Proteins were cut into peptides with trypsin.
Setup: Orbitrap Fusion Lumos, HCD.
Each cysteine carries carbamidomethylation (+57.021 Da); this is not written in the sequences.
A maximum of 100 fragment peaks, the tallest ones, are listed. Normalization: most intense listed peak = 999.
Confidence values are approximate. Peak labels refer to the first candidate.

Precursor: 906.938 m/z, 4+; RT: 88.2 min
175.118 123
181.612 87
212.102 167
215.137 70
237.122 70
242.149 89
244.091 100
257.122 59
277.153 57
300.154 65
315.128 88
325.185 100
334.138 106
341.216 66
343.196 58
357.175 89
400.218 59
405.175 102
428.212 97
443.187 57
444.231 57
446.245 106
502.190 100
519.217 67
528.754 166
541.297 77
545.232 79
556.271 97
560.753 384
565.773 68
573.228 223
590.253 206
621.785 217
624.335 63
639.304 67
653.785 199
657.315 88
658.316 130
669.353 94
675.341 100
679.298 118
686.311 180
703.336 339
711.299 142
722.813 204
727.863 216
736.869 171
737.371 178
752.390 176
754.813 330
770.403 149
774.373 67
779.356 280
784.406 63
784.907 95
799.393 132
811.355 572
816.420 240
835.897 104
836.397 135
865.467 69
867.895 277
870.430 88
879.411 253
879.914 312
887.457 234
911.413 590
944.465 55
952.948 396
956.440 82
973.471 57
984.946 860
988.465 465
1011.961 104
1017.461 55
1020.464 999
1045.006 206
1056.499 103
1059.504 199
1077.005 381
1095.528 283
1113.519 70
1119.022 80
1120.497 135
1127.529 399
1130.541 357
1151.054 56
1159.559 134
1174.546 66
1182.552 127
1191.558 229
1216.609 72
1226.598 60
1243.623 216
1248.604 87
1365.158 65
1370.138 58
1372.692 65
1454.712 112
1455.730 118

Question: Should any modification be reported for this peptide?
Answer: Yes, the peptide has oxidation on M26.

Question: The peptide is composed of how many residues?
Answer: The peptide has 34 residues.

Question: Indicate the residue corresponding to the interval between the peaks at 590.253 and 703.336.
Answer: Gap of 113.083 observed, consistent with residue mass 113.084 for leucine or isoleucine (L/I).

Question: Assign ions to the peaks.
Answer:
175.118 → y1 +R
446.245 → y3 +RD
973.471 → y8
1120.497 → y9 +M[Oxidation]
560.753 → y9++
653.785 → y11++ +AD
711.299 → y12++ +D
754.813 → y13++ +S
811.355 → y14++ +L
867.895 → y15++ +I
911.413 → y16++ +S
984.946 → y17++ +F
1020.464 → y18++ +A
1077.005 → y19++ +L
1127.529 → y20++ +T
1191.558 → y21++ +Q
334.138 → b3 +FGE
405.175 → b4 +A
519.217 → b5 +N
590.253 → b6 +A
703.336 → b7 +I
816.420 → b8 +L
887.457 → b9 +A
1059.504 → b11 +GD
1130.541 → b12 +A
1243.623 → b13 +L
956.440 → y8-NH3
1056.499 → y9-CH4SO
528.754 → y9-CH4SO++
621.785 → y11-CH4SO++
679.298 → y12-CH4SO++
722.813 → y13-CH4SO++
779.356 → y14-CH4SO++
835.897 → y15-CH4SO++
879.411 → y16-CH4SO++
952.948 → y17-CH4SO++
988.465 → y18-CH4SO++
1045.006 → y19-CH4SO++
1095.528 → y20-CH4SO++
1119.022 → y20-NH3++
1159.559 → y21-CH4SO++
1182.552 → y21-H2O++
502.190 → b5-NH3
573.228 → b6-NH3
686.311 → b7-NH3
799.393 → b8-NH3
870.430 → b9-NH3
1113.519 → b12-NH3
1226.598 → b13-NH3
1454.712 → b15-H2O
675.341 → a7
215.137 → internal TL
242.149 → internal LQ
244.091 → internal AGD
257.122 → internal ANA
300.154 → internal DAL
315.128 → internal EAN
325.185 → internal LQT-H2O
343.196 → internal LQT
357.175 → internal LAGD
428.212 → internal DALQ
836.397 → y15-CH4SO++ M+1
879.914 → y16-CH4SO++ M+1

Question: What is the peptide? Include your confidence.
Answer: FGEANAILAGDALQTLAFSILSDADM[Oxidation]PEVSDRDR
Probability: 0.99

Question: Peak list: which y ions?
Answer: y1, y3, y8, y9, y11, y12, y13, y14, y15, y16, y17, y18, y19, y20 and y21.